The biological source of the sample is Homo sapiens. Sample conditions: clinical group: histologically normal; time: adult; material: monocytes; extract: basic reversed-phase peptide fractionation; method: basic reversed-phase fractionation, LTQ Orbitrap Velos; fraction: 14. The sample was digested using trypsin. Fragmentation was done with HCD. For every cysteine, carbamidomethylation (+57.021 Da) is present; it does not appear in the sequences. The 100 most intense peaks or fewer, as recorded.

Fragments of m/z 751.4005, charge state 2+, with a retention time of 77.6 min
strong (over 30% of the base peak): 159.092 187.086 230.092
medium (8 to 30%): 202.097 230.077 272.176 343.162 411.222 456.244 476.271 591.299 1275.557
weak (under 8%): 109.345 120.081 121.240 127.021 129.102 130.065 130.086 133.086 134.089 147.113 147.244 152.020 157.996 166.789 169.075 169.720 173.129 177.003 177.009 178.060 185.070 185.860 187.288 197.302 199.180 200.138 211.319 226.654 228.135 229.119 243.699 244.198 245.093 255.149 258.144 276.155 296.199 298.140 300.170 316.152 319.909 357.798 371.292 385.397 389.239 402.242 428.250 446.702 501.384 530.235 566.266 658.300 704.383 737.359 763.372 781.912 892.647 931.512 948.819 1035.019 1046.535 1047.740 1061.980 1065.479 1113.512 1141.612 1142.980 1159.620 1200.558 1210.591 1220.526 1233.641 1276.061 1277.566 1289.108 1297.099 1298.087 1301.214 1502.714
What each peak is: 147.113 [y1 +K], 276.155 [y2 +E], 389.239 [y3 +I], 476.271 [y4 +S], 591.299 [y5 +D], 704.383 [y6 +I], 931.512 [y8 +NI], 1046.535 [y9 +D], 1159.620 [y10 +I], 230.092 [b1 +[+43.0058]-W], 129.102 [y1-H2O], 130.086 [y1-NH3], 258.144 [y2-H2O], 1141.612 [y10-H2O], 202.097 [a1], 298.140 [internal IDS-H2O], 316.152 [internal IDS], 343.162 [internal IDN], 456.244 [internal IIDN], 159.092 [immonium W]
Candidates:
  [+43.0058]-WIIDNIIDSIEK	very high, 99%
Chemical formula: C68H108N16O22
Error: +2.7 ppm
Share of listed intensity explained: 43%
Bond coverage: 10 of 11
Protein's organism: Homo sapiens
Order not shown by the fragments: N5-I6